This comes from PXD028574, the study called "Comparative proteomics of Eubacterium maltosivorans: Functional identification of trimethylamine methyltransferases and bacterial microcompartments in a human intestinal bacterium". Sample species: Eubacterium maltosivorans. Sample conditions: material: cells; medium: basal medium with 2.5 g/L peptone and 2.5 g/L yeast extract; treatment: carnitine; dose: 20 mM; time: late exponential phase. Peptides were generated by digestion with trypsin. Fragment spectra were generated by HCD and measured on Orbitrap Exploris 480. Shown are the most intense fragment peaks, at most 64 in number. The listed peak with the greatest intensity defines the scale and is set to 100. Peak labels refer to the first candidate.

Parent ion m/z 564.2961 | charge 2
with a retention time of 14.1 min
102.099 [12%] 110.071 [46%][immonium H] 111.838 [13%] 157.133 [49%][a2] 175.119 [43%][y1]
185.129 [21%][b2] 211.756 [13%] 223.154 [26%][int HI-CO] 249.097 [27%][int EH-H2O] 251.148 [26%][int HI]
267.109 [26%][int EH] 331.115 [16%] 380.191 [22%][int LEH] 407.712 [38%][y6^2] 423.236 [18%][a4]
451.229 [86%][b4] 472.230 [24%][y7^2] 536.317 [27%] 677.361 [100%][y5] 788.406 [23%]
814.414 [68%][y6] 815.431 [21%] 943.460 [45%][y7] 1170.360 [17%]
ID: ALEHIPYER
How sure: confident, 99%
Modified residues: none | Formula: C51H78N14O15 | Precursor error: +0.5 ppm | Bonds covered: 4 of 8 | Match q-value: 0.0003 | Order taken from the database: A1-L2, I5-E8